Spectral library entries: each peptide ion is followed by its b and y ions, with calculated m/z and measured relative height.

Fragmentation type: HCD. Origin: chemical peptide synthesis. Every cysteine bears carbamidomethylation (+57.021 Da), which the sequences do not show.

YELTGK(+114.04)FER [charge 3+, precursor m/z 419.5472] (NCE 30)
175.119 29 y1
226.119 3 y3^2+
293.113 62 b2
304.162 26 y2
347.188 18 y4^2+
375.698 11 y5^2+
406.197 6 b3
426.222 21 y6^2+
451.230 100 y3
482.764 5 y7^2+
507.245 4 b4
564.266 1 b5
693.368 31 y4
750.389 45 y5
851.437 36 y6

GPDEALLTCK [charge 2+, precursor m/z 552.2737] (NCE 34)
147.113 17 y1
155.081 57 b2
270.108 83 b3
307.143 83 y2
399.151 18 b4
408.191 100 y3
470.188 10 b5
521.275 68 y4
523.763 22 y9^2+
583.272 5 b6
634.359 66 y5
696.356 1 b7
705.396 77 y6
834.439 40 y7
949.466 77 y8

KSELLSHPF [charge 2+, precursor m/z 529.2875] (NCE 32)
216.134 4 b2
263.139 100 y2
345.177 3 b3
398.222 6 b7^2+
400.198 6 y3
458.261 2 b4
487.230 8 y4
571.345 4 b5
600.314 8 y5
658.377 5 b6
713.398 6 y6
795.436 33 b7
842.441 9 y7
929.473 24 y8

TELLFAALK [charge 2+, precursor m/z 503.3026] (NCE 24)
147.113 4 y1
231.098 83 b2
260.197 5 y2
331.234 5 y3
331.715 1 y6^2+
344.182 28 b3
388.257 4 y7^2+
402.271 10 y4
457.266 5 b4
549.340 40 y5
662.424 45 y6
746.408 1 b7
775.508 100 y7
904.550 5 y8

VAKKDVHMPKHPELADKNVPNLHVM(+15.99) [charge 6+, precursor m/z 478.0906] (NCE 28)
166.053 62 y1
171.113 36 b2
265.122 23 y2
363.684 34 y6^2+
389.732 28 b7^2+
402.181 34 y3
424.573 11 b11^3+
455.252 30 b8^2+
499.938 23 b13^3+
503.779 15 b9^2+
515.265 47 y4
531.608 21 y14^3+
537.633 17 b14^3+
542.330 42 b5
561.312 34 b15^3+
567.826 11 b10^2+
599.654 100 b16^3+
629.308 32 y5
636.356 26 b11^2+
642.352 51 b17^3+
680.367 15 b18^3+
726.360 53 y6
749.403 9 b13^2+
898.977 15 b16^2+
909.497 8 b8

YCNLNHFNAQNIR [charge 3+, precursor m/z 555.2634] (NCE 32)
175.119 30 y1
324.101 29 b2
402.246 17 y3
500.260 43 y8^2+
530.305 18 y4
557.281 38 y9^2+
601.342 32 y5
613.823 18 y10^2+
670.845 86 y11^2+
715.385 75 y6
750.860 100 y12^2+
862.453 94 y7
999.512 47 y8
1113.555 33 y9

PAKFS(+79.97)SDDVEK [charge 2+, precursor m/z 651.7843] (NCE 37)
147.113 100 y1
169.097 51 b2
276.155 83 y2
297.192 36 b3
375.224 48 y3
444.261 44 b4
464.676 26 b8^2+
490.251 44 y4
605.278 27 y5
692.310 31 y6
928.345 16 b8

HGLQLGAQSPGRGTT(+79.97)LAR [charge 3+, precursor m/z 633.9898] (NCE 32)
175.119 41 y1
195.088 100 b2
246.156 6 y2
308.172 28 b3
359.240 26 y3
436.230 28 b4
504.753 5 y9^2+
549.314 20 b5
606.336 10 b6
676.328 21 y13^2+
677.373 10 b7
732.870 7 y14^2+
805.432 24 b8
853.441 12 y16^2+
881.952 27 y17^2+

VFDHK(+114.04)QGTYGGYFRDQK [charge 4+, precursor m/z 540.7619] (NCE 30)
147.113 43 y1
247.144 32 b2
275.171 100 y2
343.170 4 b8^3+
362.171 8 b3
371.188 6 b5^2+
390.198 9 y3
428.719 7 y6^2+
435.217 16 b6^2+
457.230 11 y7^2+
463.728 8 b7^2+
485.741 56 y8^2+
499.230 10 b4
514.251 7 b8^2+
546.299 11 y4
567.272 65 y9^2+
595.783 8 b9^2+
600.292 28 y14^3+
617.796 22 y10^2+
638.634 34 y15^3+
646.307 85 y11^2+
687.657 38 y16^3+
693.368 34 y5
710.336 26 y12^2+
831.405 17 y13^2+
856.431 16 y6
869.426 9 b6
913.453 31 y7
970.474 69 y8
1133.537 14 y9

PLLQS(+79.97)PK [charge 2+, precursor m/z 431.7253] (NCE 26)
147.113 11 y1
211.144 46 b2
244.166 43 y2
324.228 8 b3
383.199 2 y6^2+
411.164 7 y3
452.287 3 b4
539.223 5 y4
652.307 100 y5
765.391 60 y6

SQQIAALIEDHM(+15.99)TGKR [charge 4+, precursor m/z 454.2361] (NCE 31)
175.119 17 y1
216.098 27 b2
344.156 25 b3
360.235 6 y3
368.182 5 y9^3+
373.192 32 y6^2+
405.877 4 y10^3+
430.706 24 y7^2+
453.235 2 y12^3+
457.241 19 b4
461.283 14 y4
495.227 70 y8^2+
528.278 21 b5
551.769 100 y9^2+
599.315 26 b6
608.318 49 y5
643.830 32 y11^2+
679.348 29 y12^2+
712.399 5 b7
735.890 1 y13^2+
745.377 9 y6
860.404 9 y7
989.447 10 y8

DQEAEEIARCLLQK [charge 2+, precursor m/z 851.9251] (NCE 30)
147.113 45 y1
244.093 100 b2
275.171 68 y2
373.135 70 b3
388.255 39 y3
444.173 30 b4
501.340 6 y4
521.744 8 b9^2+
565.821 8 y9^2+
573.215 18 b5
601.759 36 b10^2+
630.342 10 y10^2+
658.301 10 b11^2+
661.370 13 y5
665.861 44 y11^2+
702.258 25 b6
714.843 8 b12^2+
730.382 30 y12^2+
778.872 5 b13^2+
794.412 82 y13^2+
815.342 9 b7
817.471 27 y6
886.379 5 b8
888.508 54 y7
1001.592 33 y8
1042.480 21 b9
1130.635 39 y9
1202.511 20 b10
1259.678 35 y10
1315.595 47 b11
1330.715 34 y11
1428.679 94 b12
1459.757 22 y12
1556.737 33 b13